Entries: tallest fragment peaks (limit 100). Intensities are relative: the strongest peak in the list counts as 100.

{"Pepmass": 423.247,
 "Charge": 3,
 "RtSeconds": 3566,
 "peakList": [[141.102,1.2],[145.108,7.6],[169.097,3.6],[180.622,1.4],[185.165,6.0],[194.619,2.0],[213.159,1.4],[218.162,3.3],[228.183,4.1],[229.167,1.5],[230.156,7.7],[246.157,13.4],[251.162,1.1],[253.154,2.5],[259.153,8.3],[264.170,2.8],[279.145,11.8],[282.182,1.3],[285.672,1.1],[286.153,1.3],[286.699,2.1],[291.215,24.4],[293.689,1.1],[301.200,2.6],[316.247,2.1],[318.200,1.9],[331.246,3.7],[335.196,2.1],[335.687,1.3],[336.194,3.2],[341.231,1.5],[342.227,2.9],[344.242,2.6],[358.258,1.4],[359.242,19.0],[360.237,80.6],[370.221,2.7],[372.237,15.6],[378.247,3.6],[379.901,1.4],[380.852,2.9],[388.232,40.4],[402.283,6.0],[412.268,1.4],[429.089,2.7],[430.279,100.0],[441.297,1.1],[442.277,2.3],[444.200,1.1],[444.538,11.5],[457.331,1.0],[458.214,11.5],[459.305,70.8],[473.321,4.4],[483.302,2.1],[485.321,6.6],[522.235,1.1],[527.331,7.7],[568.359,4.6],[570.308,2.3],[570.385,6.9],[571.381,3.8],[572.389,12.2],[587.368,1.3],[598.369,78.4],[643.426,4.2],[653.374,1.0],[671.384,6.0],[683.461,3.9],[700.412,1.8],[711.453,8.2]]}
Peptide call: [+144.1021]-TIAPALVS[+79.9663]K[+144.1021] [99%]
Theoretical neutral mass: 1266.7192 Da
Backbone bonds with an ion: 8 of 8
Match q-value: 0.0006
Protein match: Alpha-enolase (ENO1, P06733)
Protein's organism: Homo sapiens
Precursor neutral mass: 1266.719 Da
Ions assigned:
  141.102 internal AP-CO
  145.108 whole tag
  169.097 internal AP
  180.622 y2-H3PO4^2+
  185.165 internal LV-CO
  213.159 internal LV
  218.162 a1
  230.156 y3-H3PO4^2+
  246.157 b1
  279.145 y3^2+
  282.182 internal IAP
  286.699 y4-H3PO4^2+
  291.215 y1
  331.246 a2
  335.687 y4^2+
  341.231 b2-H2O
  359.242 b2
  360.237 y2-H3PO4
  402.283 a3
  412.268 b3-H2O
  430.279 b3
  458.214 y2
  459.305 y3-H3PO4
  527.331 b4
  572.389 y4-H3PO4
  598.369 b5
  643.426 y5-H3PO4
  683.461 a6
  711.453 b6

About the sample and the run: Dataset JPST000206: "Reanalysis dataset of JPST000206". Sample source (organism): Homo sapiens. Proteins were proteolysed with trypsin. Recorded on LTQ Orbitrap Velos.